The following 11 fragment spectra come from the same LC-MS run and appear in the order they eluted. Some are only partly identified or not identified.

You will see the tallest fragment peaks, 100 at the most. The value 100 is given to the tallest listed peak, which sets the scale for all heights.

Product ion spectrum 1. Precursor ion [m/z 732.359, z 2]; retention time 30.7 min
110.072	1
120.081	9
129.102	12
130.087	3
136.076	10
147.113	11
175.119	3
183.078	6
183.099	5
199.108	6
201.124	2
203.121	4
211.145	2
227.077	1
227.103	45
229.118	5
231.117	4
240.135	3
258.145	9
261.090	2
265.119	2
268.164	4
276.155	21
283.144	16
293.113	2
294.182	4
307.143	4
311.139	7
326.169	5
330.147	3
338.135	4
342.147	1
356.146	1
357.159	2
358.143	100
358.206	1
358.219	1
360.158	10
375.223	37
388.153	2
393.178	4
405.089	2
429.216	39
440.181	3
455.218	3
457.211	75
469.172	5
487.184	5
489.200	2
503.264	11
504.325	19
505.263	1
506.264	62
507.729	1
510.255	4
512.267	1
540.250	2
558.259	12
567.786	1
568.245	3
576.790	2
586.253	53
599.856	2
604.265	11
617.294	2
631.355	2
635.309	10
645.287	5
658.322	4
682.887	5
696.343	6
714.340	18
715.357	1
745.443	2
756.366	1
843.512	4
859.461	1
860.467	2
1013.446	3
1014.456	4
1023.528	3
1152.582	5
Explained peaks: 147.113 = y1+ +K; 307.143 = y2+ +C(cam); 503.264 = y4+ +PV; 631.355 = y5+ +K; 311.139 = b2+ +FY; 440.181 = b3+ +E; 129.102 = y1-H2O+; 130.087 = y1-NH3+; 283.144 = a2+; 120.081 = immonium F; 136.076 = immonium Y
Proposed peptide: FYEYDLKPVC(cam)K with an M+2 precursor, 65% / none of these, 35%

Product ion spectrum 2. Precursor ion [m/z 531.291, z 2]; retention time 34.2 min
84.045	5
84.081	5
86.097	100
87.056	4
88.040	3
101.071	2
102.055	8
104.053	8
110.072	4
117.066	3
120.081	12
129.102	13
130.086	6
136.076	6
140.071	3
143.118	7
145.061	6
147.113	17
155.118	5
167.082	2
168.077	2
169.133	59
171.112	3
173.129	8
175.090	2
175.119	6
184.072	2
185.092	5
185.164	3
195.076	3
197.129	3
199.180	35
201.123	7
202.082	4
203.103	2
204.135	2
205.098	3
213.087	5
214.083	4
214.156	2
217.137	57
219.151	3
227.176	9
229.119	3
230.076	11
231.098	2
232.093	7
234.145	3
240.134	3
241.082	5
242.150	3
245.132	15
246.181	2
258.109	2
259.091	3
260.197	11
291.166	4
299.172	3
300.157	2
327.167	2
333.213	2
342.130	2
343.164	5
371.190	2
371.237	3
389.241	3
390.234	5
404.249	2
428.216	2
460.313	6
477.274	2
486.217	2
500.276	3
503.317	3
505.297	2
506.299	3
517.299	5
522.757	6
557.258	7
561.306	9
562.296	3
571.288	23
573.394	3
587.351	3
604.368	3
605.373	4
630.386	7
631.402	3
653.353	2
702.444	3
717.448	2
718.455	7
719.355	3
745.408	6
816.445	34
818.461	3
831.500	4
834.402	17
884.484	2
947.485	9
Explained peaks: 147.113 = y1+ +K; 260.197 = y2+ +I; 389.241 = y3+ +E; 517.299 = y4+ +Q; 630.386 = y5+ +I; 745.408 = y6+ +D; 816.445 = y7+ +A; 947.485 = y8+ +M; 245.132 = b2+ +LM; 129.102 = y1-H2O+; 130.086 = y1-NH3+; 500.276 = y4-NH3+; 217.137 = a2+; 300.157 = int. ADI; 371.190 = int. IQE; 428.216 = int. ADIQ; 486.217 = int. DIQE; 84.045 = immonium E-H2O; 84.081 = immonium K-NH3; 86.097 = immonium L/I; 88.040 = immonium D; 101.071 = immonium Q; 102.055 = immonium E; 104.053 = immonium M
Proposed peptide: LMADIQEIK with an M+1 precursor, 99%
Species: Psylliodes chrysocephalus

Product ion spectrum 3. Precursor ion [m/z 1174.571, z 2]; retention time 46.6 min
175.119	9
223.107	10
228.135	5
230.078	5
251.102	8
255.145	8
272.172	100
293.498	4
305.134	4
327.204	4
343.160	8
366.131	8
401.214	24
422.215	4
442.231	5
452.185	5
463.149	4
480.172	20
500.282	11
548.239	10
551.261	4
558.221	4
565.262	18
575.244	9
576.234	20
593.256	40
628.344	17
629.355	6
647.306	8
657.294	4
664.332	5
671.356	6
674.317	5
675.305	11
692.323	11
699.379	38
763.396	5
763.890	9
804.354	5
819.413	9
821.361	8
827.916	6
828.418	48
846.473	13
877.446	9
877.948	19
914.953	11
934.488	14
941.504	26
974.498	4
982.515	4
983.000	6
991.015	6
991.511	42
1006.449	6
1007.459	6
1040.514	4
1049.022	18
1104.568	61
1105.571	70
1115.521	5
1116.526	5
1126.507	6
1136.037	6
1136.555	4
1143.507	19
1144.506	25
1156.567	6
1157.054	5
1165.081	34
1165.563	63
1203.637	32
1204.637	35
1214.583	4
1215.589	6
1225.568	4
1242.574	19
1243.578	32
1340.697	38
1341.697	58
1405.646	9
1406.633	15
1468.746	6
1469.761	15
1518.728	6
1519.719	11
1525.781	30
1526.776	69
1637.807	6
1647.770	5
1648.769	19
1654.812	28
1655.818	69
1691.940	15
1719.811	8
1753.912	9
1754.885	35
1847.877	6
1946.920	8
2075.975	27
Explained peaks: 175.119 = y1+ +R; 272.172 = y2+ +P; 401.214 = y3+ +E; 500.282 = y4+ +V; 628.344 = y5+ +Q; 699.379 = y6+ +A; 828.418 = y7+ +E; 941.504 = y8+ +L; 1104.568 = y9+ +Y; 1203.637 = y10+ +V; 1340.697 = y11+ +H; 1468.746 = y12+ +Q; 1525.781 = y13+ +G; 763.396 = y13++; 1654.812 = y14+ +E; 827.916 = y14++; 1753.912 = y15+ +V; 877.446 = y15++; 991.015 = y17++ +NL; 251.102 = b2+ +SY; 366.131 = b3+ +D; 480.172 = b4+ +N; 593.256 = b5+ +L; 692.323 = b6+ +V; 821.361 = b7+ +E; 1006.449 = b9+ +GQ; 1143.507 = b10+ +H; 1242.574 = b11+ +V; 1405.646 = b12+ +Y; 1518.728 = b13+ +L; 1647.770 = b14+ +E; 255.145 = y2-NH3+; 1637.807 = y14-NH3+; 463.149 = b4-NH3+; 575.244 = b5-H2O+; 576.234 = b5-NH3+; 674.317 = b6-H2O+; 675.305 = b6-NH3+; 223.107 = a2+; 565.262 = a5+; 664.332 = a6+; 1214.583 = a11+; 228.135 = int. NL; 230.078 = int. DN; 327.204 = int. NLV; 343.160 = int. DNL; 422.215 = int. GQHV; 442.231 = int. DNLV; 877.948 = y15++ isotope; 991.511 = y17++ isotope; 1007.459 = b9+ isotope; 1105.571 = y9+ isotope; 1144.506 = b10+ isotope; 1204.637 = y10+ isotope; 1215.589 = a11+ isotope; 1243.578 = b11+ isotope; 1341.697 = y11+ isotope; 1469.761 = y12+ isotope; 1519.719 = b13+ isotope; 1526.776 = y13+ isotope; 1648.769 = b14+ isotope; 1655.818 = y14+ isotope
Proposed peptide: SYDNLVEGQHVYLEAQVEPR with an M+2 precursor, 75% / SYDNLVEGQ(deam)HVYLEAQVEPR with an M+1 precursor, 20%
Either deamidation, or the instrument picked a heavier isotope.
Species: Psylliodes chrysocephalus

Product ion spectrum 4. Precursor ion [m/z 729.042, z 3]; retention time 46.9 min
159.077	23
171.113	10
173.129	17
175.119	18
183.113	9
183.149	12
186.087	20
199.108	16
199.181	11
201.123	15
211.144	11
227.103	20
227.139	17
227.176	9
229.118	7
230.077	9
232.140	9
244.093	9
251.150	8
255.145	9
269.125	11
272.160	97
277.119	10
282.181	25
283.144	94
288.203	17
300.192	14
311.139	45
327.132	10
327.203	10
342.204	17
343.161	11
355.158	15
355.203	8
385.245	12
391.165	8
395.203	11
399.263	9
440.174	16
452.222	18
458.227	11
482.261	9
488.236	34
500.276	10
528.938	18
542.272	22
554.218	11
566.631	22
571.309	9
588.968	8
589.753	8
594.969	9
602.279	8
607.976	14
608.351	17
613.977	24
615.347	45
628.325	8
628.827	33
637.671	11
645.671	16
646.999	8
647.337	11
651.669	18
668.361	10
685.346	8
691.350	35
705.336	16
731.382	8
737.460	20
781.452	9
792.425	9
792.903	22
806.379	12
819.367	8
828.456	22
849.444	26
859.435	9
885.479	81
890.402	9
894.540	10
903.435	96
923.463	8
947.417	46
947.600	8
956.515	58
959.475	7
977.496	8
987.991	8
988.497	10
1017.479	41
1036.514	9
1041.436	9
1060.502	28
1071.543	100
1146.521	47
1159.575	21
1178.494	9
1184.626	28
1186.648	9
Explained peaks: 488.236 = y5+; 602.279 = y6+ +N; 1041.436 = y10+; 1178.494 = y11+ +H; 589.753 = y11++; 859.435 = y16++; 923.463 = y17++ +Q; 987.991 = y18++ +E; 1036.514 = y19++ +P; 691.350 = y19+++; 211.144 = b2+ +IP; 668.361 = b6+; 781.452 = b7+ +I; 894.540 = b8+ +L; 608.351 = b11++ +LHA; 792.425 = b14++ +C(cam)AH; 849.444 = b15++ +N; 183.149 = a2+; 988.497 = y18++ isotope
Proposed peptide: IPEQSIILLHAC(cam)AHNPTGVD, 90%
Species: Psylliodes chrysocephalus

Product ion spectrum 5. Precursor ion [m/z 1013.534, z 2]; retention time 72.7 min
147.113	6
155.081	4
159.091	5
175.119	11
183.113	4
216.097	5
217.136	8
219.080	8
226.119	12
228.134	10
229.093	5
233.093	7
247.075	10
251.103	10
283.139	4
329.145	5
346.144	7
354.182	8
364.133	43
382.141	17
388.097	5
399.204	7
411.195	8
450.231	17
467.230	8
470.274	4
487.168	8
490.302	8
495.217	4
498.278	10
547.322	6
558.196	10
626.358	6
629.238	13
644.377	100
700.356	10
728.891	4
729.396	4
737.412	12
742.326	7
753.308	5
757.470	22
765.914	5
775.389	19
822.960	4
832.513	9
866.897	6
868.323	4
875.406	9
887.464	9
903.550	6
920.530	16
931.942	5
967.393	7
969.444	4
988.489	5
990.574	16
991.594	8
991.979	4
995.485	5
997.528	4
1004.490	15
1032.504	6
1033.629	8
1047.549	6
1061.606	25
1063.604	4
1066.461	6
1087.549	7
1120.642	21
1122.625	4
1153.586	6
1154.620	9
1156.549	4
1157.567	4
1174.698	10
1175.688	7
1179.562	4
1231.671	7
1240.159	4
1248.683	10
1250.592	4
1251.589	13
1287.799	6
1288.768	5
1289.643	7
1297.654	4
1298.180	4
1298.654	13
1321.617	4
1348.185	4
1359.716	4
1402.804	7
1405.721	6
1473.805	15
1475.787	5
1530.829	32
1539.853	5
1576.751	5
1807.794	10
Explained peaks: 147.113 = y1+ +K; 490.302 = y4+ +PFV; 547.322 = y5+ +G; 644.377 = y6+ +P; 757.470 = y7+ +L; 920.530 = y8+ +Y; 1120.642 = y10+ +SL; 1248.683 = y11+ +Q; 1473.805 = y13+ +PQ; 737.412 = y13++; 1530.829 = y14+ +G; 765.914 = y14++; 251.103 = b2+ +YS; 382.141 = b3+ +M; 1231.671 = y11-NH3+; 1359.716 = y12-NH3+; 728.891 = y13-NH3++; 233.093 = b2-H2O+; 364.133 = b3-H2O+; 1250.592 = b11-H2O+; 1251.589 = b11-NH3+; 283.139 = int. GPQ; 399.204 = int. MIGP; 411.195 = int. GPQQ; 729.396 = y13-NH3++ isotope
Proposed peptide: YSMIGPQQSLYLPGPFVK with an M+1 precursor, 99%
Species: Psylliodes chrysocephalus

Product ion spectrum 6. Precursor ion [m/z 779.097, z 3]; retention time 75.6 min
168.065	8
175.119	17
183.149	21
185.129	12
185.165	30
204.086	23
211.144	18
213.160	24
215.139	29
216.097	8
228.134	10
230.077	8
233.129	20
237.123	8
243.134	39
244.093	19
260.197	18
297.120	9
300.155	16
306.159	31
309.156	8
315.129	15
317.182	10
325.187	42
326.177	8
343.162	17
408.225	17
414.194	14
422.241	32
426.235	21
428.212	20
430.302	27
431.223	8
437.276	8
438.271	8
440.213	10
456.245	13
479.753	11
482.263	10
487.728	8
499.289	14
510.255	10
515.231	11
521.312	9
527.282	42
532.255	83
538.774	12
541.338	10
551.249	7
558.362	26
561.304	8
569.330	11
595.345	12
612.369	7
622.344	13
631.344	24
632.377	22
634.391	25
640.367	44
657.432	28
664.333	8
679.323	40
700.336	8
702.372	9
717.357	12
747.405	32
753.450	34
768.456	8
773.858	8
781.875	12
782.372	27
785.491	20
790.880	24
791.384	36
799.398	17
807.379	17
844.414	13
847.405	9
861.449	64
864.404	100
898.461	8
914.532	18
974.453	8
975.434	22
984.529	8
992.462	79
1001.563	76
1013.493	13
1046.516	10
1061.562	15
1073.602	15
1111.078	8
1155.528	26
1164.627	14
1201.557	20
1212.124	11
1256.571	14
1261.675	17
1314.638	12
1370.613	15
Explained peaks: 260.197 = y2+ +LK; 430.302 = y4+ +GL; 558.362 = y5+ +Q; 657.432 = y6+ +V; 785.491 = y7+ +Q; 914.532 = y8+ +E; 1001.563 = y9+ +S; 1164.627 = y10+ +Y; 1261.675 = y11+ +P; 631.344 = y11++; 1061.562 = y19++; 213.160 = b2+ +VL; 521.312 = b5+ +PPN; 634.391 = b6+ +L; 1073.602 = b10+; 541.338 = y5-NH3+; 768.456 = y7-NH3+; 984.529 = y9-NH3+; 622.344 = y11-H2O++; 185.165 = a2+; 309.156 = int. PPN; 325.187 = int. PNL; 343.162 = int. IDN; 422.241 = int. LPPN; 438.271 = int. NLPI; 440.213 = int. PIDN; 632.377 = int. PPNLPI
Proposed peptide: VLPPNLPIDNPYSEQVQGLLK with an M+1 precursor, 99%
Species: Psylliodes chrysocephalus

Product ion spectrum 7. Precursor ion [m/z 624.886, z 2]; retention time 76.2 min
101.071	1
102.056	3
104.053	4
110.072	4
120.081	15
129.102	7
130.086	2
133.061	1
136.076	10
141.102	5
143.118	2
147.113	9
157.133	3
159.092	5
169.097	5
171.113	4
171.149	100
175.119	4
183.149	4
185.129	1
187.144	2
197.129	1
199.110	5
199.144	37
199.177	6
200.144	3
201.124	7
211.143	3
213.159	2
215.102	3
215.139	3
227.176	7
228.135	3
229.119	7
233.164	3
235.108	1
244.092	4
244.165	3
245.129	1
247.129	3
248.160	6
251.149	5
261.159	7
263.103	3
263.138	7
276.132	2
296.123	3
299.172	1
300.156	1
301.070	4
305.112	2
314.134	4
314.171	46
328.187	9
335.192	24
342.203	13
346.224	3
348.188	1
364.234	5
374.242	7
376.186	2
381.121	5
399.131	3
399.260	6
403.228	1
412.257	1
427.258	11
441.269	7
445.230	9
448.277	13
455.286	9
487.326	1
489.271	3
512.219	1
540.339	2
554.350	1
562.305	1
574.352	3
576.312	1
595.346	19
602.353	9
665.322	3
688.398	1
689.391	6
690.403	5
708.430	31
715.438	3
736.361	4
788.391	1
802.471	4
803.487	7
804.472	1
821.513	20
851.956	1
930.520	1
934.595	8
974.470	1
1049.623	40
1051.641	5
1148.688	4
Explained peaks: 147.113 = y1+ +K; 248.160 = y2+ +T; 335.192 = y3+ +S; 448.277 = y4+ +I; 595.346 = y5+ +F; 708.430 = y6+ +L; 821.513 = y7+ +I; 934.595 = y8+ +L; 1049.623 = y9+ +D; 1148.688 = y10+ +V; 199.144 = b2+ +VV; 314.171 = b3+ +D; 427.258 = b4+ +L; 540.339 = b5+ +I; 129.102 = y1-H2O+; 130.086 = y1-NH3+; 171.149 = a2+; 399.260 = a4+; 201.124 = int. IS; 215.102 = int. VD; 227.176 = int. LI; 229.119 = int. DL; 233.164 = int. LF-CO; 261.159 = int. LF; 328.187 = int. VDL; 342.203 = int. DLI; 374.242 = int. ILF; 441.269 = int. VDLI; 455.286 = int. DLIL; 487.326 = int. LILF; 120.081 = immonium F
Proposed peptide: VVDLILFISTK with an M+1 precursor, 99%
Species: Psylliodes chrysocephalus

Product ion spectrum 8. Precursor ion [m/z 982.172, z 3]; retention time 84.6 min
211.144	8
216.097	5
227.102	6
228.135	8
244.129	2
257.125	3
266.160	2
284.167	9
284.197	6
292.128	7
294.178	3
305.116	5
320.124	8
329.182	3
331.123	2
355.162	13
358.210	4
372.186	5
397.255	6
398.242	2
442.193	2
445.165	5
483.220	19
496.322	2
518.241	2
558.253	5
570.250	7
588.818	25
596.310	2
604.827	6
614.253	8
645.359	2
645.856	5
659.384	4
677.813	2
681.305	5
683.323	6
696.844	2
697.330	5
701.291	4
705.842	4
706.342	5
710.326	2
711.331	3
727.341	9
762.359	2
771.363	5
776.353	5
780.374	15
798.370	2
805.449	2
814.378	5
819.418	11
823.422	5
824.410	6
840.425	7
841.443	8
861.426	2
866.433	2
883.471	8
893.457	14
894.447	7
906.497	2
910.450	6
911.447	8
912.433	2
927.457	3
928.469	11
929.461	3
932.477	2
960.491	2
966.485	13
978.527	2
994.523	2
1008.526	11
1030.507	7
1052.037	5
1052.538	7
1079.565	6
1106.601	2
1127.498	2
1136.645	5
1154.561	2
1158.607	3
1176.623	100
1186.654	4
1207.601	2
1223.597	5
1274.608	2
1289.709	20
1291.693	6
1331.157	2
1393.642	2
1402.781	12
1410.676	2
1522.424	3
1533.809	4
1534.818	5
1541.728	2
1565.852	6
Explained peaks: 284.167 = y2+ +HK; 397.255 = y3+ +I; 496.322 = y4+ +V; 659.384 = y5+ +Y; 819.418 = y6+ +C(cam); 966.485 = y7+ +F; 1079.565 = y8+ +L; 1176.623 = y9+ +P; 588.818 = y9++; 1289.709 = y10+ +L; 645.359 = y10++; 1402.781 = y11+ +L; 1533.809 = y12+ +M; 1008.526 = y16++; 1052.037 = y17++ +S; 284.197 = b3+ +GIL; 398.242 = b4+ +N; 841.443 = b8+; 928.469 = b9+ +S; 1154.561 = b11+ +PE; 1410.676 = b13+ +QQ; 1541.728 = b14+ +M; 266.160 = y2-H2O+; 596.310 = b6-NH3+; 711.331 = b7-NH3+; 823.422 = b8-H2O+; 824.410 = b8-NH3+; 910.450 = b9-H2O+; 911.447 = b9-NH3+; 1393.642 = b13-NH3+; 211.144 = int. LP; 216.097 = int. NT; 227.102 = int. PE; 228.135 = int. LN; 257.125 = int. QQ; 329.182 = int. LNT; 331.123 = int. TND; 355.162 = int. PEQ; 358.210 = int. PLF; 442.193 = int. SPEQ; 445.165 = int. NTND; 483.220 = int. PEQQ; 518.241 = int. PLFC(cam); 681.305 = int. PLFC(cam)Y; 727.341 = int. PEQQML; 780.374 = int. PLFC(cam)YV; 645.856 = y10++ isotope; 1052.538 = y17++ isotope; 1534.818 = y12+ isotope
Proposed peptide: GILNTNDLSPEQQMLLPLFC(cam)YVIHK with an M+1 precursor, 55% / GILNTN(deam)DLSPEQQMLLPLFC(cam)YVIHK, 20% / GILNTNDLSPEQQ(deam)MLLPLFC(cam)YVIHK, 5% / GILNTNDLSPEQ(deam)QMLLPLFC(cam)YVIHK, 5% / none of these, 15%
Species: Psylliodes chrysocephalus

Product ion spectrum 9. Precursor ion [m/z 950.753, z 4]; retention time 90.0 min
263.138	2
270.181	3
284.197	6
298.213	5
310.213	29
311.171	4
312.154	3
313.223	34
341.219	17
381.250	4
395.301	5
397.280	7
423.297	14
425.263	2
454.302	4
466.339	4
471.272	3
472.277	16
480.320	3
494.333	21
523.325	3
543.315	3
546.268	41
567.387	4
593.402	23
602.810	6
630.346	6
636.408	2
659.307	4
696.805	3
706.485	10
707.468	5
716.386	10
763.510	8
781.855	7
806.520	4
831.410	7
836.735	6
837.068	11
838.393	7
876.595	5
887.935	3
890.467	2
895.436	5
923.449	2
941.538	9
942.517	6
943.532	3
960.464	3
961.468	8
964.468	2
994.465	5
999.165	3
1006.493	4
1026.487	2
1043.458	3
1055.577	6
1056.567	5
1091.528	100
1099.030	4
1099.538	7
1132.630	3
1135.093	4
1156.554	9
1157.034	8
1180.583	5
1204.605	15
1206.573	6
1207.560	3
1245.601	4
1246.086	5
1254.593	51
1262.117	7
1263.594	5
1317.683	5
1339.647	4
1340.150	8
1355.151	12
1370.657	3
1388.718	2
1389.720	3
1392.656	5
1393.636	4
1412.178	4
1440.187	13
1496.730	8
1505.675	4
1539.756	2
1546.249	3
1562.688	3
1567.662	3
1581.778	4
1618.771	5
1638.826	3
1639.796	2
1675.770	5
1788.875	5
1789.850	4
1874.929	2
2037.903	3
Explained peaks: 425.263 = y3+ +LHR; 716.386 = y5+ +QY; 831.410 = y6+ +D; 994.465 = y7+ +Y; 1091.528 = y8+ +P; 546.268 = y8++; 1204.605 = y9+ +L; 602.810 = y9++; 1317.683 = y10+ +L; 1388.718 = y11+ +A; 1874.929 = y16+; 1006.493 = y17++ +H; 1180.583 = y20++ +SNF; 1262.117 = y21++ +Y; 1355.151 = y22++ +W; 1440.187 = y24++ +GI; 960.464 = y24+++; 1496.730 = y25++ +L; 1546.249 = y26++ +V; 1581.778 = y27++ +A; 311.171 = b3+ +NVP; 523.325 = b5+ +VI; 636.408 = b6+ +L; 806.520 = b8+ +AV; 270.181 = int. VLG; 284.197 = int. LAV; 298.213 = int. ILA; 310.213 = int. PVI; 341.219 = int. AVLG; 397.280 = int. VILA; 423.297 = int. PVIL; 494.333 = int. PVILA; 593.402 = int. PVILAV; 1389.720 = y11+ isotope
Proposed peptide: NVPVILAVLGIWYSNFHGAETQALLPYDQYLHR with an M+2 precursor, 99%
Species: Psylliodes chrysocephalus

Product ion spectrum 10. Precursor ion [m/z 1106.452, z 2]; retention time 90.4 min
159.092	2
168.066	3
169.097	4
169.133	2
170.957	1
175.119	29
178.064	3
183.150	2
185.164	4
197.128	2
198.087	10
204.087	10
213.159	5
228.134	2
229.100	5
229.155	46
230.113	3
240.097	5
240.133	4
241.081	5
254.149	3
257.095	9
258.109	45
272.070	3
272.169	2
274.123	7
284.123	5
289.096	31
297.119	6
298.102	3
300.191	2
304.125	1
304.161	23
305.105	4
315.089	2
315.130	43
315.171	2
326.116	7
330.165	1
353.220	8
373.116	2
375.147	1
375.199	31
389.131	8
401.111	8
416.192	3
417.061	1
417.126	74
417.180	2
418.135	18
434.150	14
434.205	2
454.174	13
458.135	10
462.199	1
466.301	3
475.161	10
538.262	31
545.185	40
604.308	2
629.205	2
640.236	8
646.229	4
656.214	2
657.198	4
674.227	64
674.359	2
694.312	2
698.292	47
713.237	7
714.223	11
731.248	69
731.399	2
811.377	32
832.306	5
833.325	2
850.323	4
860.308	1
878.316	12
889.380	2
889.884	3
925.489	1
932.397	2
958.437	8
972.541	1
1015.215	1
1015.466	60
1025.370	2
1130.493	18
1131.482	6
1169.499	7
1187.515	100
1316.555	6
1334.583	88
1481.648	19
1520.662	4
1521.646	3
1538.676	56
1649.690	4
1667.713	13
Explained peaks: 175.119 = y1+ +R; 304.161 = y2+ +E; 375.199 = y3+ +A; 538.262 = y4+ +Y; 698.292 = y5+ +C(cam); 811.377 = y6+ +L; 958.437 = y7+ +F; 1015.466 = y8+ +G; 1130.493 = y9+ +D; 1187.515 = y10+ +G; 1334.583 = y11+ +F; 1481.648 = y12+ +F; 1538.676 = y13+ +G; 1667.713 = y14+ +E; 257.095 = b2+ +C(pyrocam)L; 417.126 = b3+ +C(cam); 545.185 = b4+ +Q; 674.227 = b5+ +E; 731.248 = b6+ +G; 878.316 = b7+ +F; 1169.499 = y10-H2O+; 1520.662 = y13-H2O+; 1521.646 = y13-NH3+; 889.380 = y15-H2O++; 889.884 = y15-NH3++; 656.214 = b5-H2O+; 657.198 = b5-NH3+; 713.237 = b6-H2O+; 714.223 = b6-NH3+; 860.308 = b7-H2O+; 229.100 = a2+; 389.131 = a3+; 646.229 = a5+; 850.323 = a7+; 230.113 = int. QE-CO; 240.097 = int. QE-H2O; 258.109 = int. QE; 274.123 = int. LC(cam); 289.096 = int. C(cam)Q; 297.119 = int. QEG-H2O; 315.130 = int. QEG; 462.199 = int. QEGF; 475.161 = int. C(cam)QEG
Proposed peptide: C(pyrocam)LC(cam)QEGFFGDGFLC(cam)YAER, 75% / none of these, 25%

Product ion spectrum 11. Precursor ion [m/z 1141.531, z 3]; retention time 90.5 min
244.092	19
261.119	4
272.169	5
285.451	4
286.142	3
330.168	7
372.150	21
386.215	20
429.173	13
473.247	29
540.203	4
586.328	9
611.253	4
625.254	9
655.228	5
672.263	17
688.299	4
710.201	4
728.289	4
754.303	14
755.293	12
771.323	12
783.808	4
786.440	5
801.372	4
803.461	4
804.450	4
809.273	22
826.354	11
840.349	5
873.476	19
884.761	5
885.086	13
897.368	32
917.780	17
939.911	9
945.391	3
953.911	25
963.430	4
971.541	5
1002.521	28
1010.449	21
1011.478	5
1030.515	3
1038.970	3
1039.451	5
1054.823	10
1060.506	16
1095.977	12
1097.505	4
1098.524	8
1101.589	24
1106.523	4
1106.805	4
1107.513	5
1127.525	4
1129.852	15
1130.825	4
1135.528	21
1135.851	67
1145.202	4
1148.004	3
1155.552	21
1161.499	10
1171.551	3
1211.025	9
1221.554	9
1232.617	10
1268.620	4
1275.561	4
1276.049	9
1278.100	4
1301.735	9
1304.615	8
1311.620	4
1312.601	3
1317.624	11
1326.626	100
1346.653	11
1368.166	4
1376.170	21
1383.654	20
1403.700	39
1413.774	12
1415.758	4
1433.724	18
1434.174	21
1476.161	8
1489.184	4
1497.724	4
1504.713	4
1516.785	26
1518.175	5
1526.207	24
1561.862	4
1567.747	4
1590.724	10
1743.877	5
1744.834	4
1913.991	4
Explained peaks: 386.215 = y3+ +PNR; 473.247 = y4+ +S; 586.328 = y5+ +L; 786.440 = y7+ +SI; 873.476 = y8+ +S; 1002.521 = y9+ +E; 1101.589 = y10+ +V; 1232.617 = y11+ +M; 1346.653 = y12+ +N; 1403.700 = y13+ +G; 1516.785 = y14+ +L; 1743.877 = y16+ +NI; 1913.991 = y18+ +GI; 1106.523 = y20++ +ME(ca); 1221.554 = y22++ +TE; 1278.100 = y23++ +L; 1326.626 = y24++ +P; 1376.170 = y25++ +V; 1497.724 = y27++ +QD; 1526.207 = y28++ +G; 1060.506 = y29+++ +Q; 244.092 = b2+ +NE; 372.150 = b3+ +Q; 429.173 = b4+ +G; 672.263 = b6+ +QD; 771.323 = b7+ +V; 1097.505 = y20-H2O++; 1317.624 = y24-H2O++; 1489.184 = y27-NH3++; 540.203 = b5-NH3+; 655.228 = b6-NH3+; 754.303 = b7-NH3+; 1135.528 = precursor-H2O+++; 1135.851 = precursor-NH3+++
Proposed peptide: NEQGQDVPLTEMEGINILGNMVESSILSPNR, carrying a calcium ion in place of two protons (+37.947 Da) at an undetermined site, 90%
Species: Psylliodes chrysocephalus

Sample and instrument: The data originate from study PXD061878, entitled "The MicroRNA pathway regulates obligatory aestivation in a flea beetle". The material is from Psylliodes chrysocephalus. The sample: material: whole body, adult females (pool of 4). enzyme=trypsin. Setup: Q Exactive, HCD.